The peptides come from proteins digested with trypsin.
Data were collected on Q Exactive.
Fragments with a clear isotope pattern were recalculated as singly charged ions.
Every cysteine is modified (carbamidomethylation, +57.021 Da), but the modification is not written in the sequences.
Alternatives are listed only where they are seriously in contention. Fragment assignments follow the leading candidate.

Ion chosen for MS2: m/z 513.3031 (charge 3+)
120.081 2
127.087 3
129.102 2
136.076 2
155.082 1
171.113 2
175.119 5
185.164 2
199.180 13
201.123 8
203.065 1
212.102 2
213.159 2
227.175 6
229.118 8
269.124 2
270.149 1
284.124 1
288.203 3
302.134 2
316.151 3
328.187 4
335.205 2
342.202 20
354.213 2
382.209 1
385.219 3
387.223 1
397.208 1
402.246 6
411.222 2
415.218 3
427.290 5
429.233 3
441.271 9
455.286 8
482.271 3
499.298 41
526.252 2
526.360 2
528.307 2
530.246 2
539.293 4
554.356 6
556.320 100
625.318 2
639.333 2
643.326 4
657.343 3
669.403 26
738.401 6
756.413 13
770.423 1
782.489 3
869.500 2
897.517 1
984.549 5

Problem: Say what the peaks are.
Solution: 175.119 = y1 +R | 288.203 = y2 +I | 402.246 = y3 +N | 499.298 = y4 +P | 556.320 = y5 +G | 669.403 = y6 +I | 335.205 = y6^2 | 782.489 = y7 +L | 897.517 = y8 +D | 984.549 = y9 +S | 227.175 = b2 +IL | 342.202 = b3 +D | 455.286 = b4 +I | 554.356 = b5 +V | 756.413 = b7 +SD | 869.500 = b8 +L | 385.219 = y3-17 | 482.271 = y4-17 | 539.293 = y5-17 | 270.149 = y5-17^2 | 738.401 = b7-18 | 199.180 = a2 | 427.290 = a4 | 526.360 = a5 | 127.087 = int(GP-28) | 155.082 = int(GP) | 171.113 = int(IG) | 185.164 = int(IV-28) | 201.123 = int(LD-28) | 203.065 = int(SD) | 212.102 = int(PN) | 213.159 = int(IV) | 229.118 = int(LD) | 269.124 = int(GPN) | 284.124 = int(VSD-18) | 302.134 = int(VSD) | 316.151 = int(SDL) | 328.187 = int(DIV) | 382.209 = int(IGPN) | 415.218 = int(DIVS) | 429.233 = int(SDLI) | 441.271 = int(LDIV)

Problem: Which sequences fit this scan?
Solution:
- ILDIVSDLIGPNIR (0.99)

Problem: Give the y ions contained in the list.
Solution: y1, y2, y3, y4, y5, y6, y7, y8 and y9.

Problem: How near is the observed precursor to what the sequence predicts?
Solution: The calculated value is m/z 513.3031, and the resulting error is 0.0 ppm.

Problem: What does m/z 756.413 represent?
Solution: m/z 756.413 represents b7, namely the first 7 residues (ILDIVSD), charge 1+.